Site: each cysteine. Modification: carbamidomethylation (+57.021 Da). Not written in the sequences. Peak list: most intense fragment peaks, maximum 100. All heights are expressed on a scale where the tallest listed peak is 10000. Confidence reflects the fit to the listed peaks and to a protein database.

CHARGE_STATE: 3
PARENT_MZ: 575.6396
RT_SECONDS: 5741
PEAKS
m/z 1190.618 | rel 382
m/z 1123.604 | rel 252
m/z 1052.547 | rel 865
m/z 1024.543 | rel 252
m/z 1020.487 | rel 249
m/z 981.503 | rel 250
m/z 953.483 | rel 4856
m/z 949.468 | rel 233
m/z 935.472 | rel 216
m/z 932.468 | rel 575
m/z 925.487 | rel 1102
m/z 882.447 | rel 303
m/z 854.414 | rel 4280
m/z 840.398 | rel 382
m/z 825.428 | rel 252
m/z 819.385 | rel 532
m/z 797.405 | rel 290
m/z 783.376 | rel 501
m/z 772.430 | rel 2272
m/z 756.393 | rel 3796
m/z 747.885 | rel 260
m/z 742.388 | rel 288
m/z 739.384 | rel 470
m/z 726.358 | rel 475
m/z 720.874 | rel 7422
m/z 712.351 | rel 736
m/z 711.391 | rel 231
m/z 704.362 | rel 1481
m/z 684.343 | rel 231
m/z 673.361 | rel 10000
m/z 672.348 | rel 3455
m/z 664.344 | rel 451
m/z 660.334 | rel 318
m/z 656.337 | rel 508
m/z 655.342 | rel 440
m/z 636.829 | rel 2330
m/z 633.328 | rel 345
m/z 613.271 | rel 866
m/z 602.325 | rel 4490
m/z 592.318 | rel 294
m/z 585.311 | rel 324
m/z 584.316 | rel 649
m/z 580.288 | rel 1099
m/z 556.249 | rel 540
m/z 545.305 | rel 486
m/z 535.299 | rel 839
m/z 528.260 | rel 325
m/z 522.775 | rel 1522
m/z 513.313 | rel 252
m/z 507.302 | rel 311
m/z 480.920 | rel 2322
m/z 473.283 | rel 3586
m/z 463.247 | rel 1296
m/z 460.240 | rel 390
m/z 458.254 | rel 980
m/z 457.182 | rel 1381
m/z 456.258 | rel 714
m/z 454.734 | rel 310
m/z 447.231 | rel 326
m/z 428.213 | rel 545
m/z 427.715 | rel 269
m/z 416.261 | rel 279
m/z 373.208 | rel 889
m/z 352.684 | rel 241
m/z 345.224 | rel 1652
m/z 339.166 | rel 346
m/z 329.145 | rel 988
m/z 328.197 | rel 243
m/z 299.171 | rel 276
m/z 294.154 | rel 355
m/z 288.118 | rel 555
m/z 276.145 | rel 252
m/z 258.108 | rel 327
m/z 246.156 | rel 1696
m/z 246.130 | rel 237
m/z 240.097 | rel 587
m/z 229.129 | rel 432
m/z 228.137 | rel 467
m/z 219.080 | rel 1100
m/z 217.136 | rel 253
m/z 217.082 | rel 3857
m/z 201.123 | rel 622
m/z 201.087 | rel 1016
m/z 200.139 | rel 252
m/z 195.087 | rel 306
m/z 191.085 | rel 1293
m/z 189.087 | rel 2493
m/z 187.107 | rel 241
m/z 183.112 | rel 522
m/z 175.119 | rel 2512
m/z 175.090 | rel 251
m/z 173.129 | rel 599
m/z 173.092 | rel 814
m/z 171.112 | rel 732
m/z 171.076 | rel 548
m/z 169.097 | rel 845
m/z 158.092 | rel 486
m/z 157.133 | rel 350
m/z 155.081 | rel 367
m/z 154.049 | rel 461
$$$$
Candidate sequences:
#1 AGIGVHGFDVVAEQVAR - 99%
Error: -2.1 ppm | Explained intensity: 49% | Bond coverage: 14 of 16 | From protein: L-threonate dehydrogenase (garR, Q5LQD2) | Measured neutral mass: 1723.897 Da
Peak annotations: {"y1-NH3": 158.09, "internal GI": 171.11, "internal AE-CO": 173.09, "y1": 175.12, "internal HG": 195.09, "internal AE": 201.09, "y2-NH3": 229.13, "internal EQ-H2O": 240.10, "y2": 246.16, "internal EQ": 258.11, "internal GVH": 294.15, "b4": 299.17, "y3-NH3": 328.20, "internal AEQ": 329.15, "y3": 345.22, "b9^2+": 427.72, "internal VAEQ": 428.21, "y4-NH3": 456.26, "internal HGFD": 457.18, "y4": 473.28, "a6": 507.30, "b6": 535.30, "y5-H2O": 584.32, "b7": 592.32, "y5": 602.33, "y6-NH3": 656.34, "y12^2+": 664.34, "y6": 673.36, "a8": 711.39, "b8": 739.38, "y14^2+": 742.39, "y7": 772.43, "b9": 854.41, "a10": 925.49, "b10-H2O": 935.47, "b10": 953.48, "b11": 1052.55, "y11": 1190.62}
Probably co-isolated: SEAPALDEVRDELAGR (3+, m/z 576.62): b2 217.08, b3 288.12, y4 416.26, y5 545.31, y6 660.33

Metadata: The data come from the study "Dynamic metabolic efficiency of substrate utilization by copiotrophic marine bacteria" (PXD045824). Species listed for the study: Alteromonas macleodii and Ruegeria pomeroyi DSS-3. Experimental condition: strain: DSS-3; material: cells; medium: acetate. Digested with trypsin. MS instrument: Orbitrap Fusion.